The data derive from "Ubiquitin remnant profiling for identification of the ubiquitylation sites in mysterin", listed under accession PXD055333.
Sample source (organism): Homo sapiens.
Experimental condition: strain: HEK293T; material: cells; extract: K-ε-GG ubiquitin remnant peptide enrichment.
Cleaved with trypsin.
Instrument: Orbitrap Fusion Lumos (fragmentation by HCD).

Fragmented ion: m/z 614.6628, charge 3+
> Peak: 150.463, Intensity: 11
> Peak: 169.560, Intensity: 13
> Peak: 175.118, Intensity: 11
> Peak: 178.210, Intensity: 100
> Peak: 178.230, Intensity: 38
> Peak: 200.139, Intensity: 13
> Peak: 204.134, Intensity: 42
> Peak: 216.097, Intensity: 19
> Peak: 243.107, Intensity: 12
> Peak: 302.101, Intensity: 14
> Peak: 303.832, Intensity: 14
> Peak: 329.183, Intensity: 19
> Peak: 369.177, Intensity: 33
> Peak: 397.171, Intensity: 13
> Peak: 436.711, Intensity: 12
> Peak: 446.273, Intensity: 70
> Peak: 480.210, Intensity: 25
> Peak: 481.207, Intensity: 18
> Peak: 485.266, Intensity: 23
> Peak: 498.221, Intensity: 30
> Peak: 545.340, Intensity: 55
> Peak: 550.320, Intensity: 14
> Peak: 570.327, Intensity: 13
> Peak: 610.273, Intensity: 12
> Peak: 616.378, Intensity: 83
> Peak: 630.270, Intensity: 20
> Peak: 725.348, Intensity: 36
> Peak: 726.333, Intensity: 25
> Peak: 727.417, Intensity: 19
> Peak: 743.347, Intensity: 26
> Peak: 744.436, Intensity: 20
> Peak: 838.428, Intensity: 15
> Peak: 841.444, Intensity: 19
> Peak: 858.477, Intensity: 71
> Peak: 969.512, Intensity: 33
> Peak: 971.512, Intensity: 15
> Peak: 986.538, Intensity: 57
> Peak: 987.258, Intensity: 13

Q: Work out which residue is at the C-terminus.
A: Lysine, written K.

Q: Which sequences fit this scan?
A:
1. EGDLTNLLQNQAVK(+114.04)GK (prob. 99%)

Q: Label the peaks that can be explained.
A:
204.134 → y2 +GK
446.273 → y3 +K(+114.04)
545.340 → y4 +V
616.378 → y5 +A
744.436 → y6 +Q
858.477 → y7 +N
986.538 → y8 +Q
550.320 → y9²⁺ +L
302.101 → b3 +EGD
630.270 → b6 +LTN
727.417 → y6-NH3
841.444 → y7-NH3
969.512 → y8-NH3
397.171 → b4-H2O
498.221 → b5-H2O
725.348 → b7-H2O
726.333 → b7-NH3
838.428 → b8-H2O
216.097 → internal TN
243.107 → internal QN
329.183 → internal LTN

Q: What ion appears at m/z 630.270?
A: m/z 630.270: b6, the first 6 residues (EGDLTN), charge 1+.